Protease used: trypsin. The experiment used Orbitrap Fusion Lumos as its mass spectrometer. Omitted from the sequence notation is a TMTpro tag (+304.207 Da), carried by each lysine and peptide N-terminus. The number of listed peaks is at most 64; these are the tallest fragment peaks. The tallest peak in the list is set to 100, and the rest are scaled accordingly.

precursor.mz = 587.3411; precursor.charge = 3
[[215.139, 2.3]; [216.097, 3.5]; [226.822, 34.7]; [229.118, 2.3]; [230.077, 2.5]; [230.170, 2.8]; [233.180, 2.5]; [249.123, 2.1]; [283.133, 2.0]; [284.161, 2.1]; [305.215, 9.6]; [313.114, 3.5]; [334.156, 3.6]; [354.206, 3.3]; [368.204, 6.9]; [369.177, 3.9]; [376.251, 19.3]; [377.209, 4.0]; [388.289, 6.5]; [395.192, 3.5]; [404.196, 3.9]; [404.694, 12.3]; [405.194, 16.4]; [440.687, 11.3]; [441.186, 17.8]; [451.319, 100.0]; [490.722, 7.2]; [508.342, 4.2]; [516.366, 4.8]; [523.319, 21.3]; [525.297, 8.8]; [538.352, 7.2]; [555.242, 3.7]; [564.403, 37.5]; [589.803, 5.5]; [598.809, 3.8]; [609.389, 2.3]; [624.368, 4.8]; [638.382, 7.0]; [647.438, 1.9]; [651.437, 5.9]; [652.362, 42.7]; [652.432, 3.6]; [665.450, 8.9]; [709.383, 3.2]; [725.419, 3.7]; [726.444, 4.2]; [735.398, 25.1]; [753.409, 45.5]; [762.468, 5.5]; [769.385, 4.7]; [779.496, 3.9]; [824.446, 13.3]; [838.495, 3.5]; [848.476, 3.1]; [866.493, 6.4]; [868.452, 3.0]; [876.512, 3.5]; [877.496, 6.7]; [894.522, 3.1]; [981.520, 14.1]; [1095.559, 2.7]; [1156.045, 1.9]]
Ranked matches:
  AFETLN(+0.98)NTIK | near certain, 99%
PTMs: deamidation on N6 | Precursor mass error: +0.1 ppm | Bonds covered: 9 of 9 | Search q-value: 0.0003 | From protein: Protein translocase subunit SecA (secA, Q6MR29) | Residues: 791-800 | Order not fixed by the main ion series: none
Fragment matches: y1 (451.319), y2 (564.403), y3 (665.450), y4 (779.496), y5 (894.522), b1 (376.251), b2 (523.319), b3 (652.362), b4 (753.409), b5 (866.493), b6 (981.520), b7 (1095.559), y3-H2O (647.438), y4-NH3 (762.468), y5-H2O (876.512), y5-NH3 (877.496), b4-H2O (735.398), b5-H2O (848.476), a3 (624.368), a4 (725.419), a5 (838.495), int. TL (215.139), int. NT (216.097), int. LN(+0.98) (229.118), int. N(+0.98)N (230.077), intact tag (305.215)